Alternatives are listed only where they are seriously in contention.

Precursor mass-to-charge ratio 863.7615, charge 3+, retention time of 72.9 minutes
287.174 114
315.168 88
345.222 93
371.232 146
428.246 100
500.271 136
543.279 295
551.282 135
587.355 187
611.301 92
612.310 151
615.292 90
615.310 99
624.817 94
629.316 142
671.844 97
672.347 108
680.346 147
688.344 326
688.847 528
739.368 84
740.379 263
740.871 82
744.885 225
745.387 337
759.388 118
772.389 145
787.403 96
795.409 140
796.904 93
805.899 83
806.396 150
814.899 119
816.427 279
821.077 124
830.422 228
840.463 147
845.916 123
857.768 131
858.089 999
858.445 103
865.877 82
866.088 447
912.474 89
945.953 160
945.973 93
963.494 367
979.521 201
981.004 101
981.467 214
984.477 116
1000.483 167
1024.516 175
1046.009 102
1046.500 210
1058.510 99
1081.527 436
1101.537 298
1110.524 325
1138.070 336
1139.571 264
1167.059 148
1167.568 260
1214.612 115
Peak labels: 287.174 = a4, 315.168 = b4, 345.222 = y3, 428.246 = b5, 543.279 = b6, 551.282 = y10^2, 587.355 = y5, 612.310 = b7-H2O, 615.310 = b12-H2O^2, 671.844 = y12^2, 672.347 = y12^2 13C, 688.344 = b13^2, 688.847 = b13^2 13C, 740.379 = y13^2, 744.885 = b14^2, 745.387 = b14^2 13C, 795.409 = b15^2, 805.899 = y14^2, 806.396 = y14^2 13C, 840.463 = y8, 857.768 = prec-H2O^3, 858.089 = prec-NH3^3, 979.521 = b10, 1000.483 = y9, 1058.510 = b20^2, 1081.527 = y19^2, 1101.537 = y10, 1138.070 = y20^2, 1214.612 = y11
Best hit: TGGVLDSHLVMHQLTC[+57.0215]N[-17.0265]GVLEGIR
Certainty: tentative
Observed mass: 2588.263 Da

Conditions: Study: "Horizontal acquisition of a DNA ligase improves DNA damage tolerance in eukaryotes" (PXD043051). The origin of the sample is Adineta vaga. Conditions of this sample: material: whole animal soluble protein extract. The proteins were cleaved with trypsin. Mass spectrometer used: timsTOF Pro.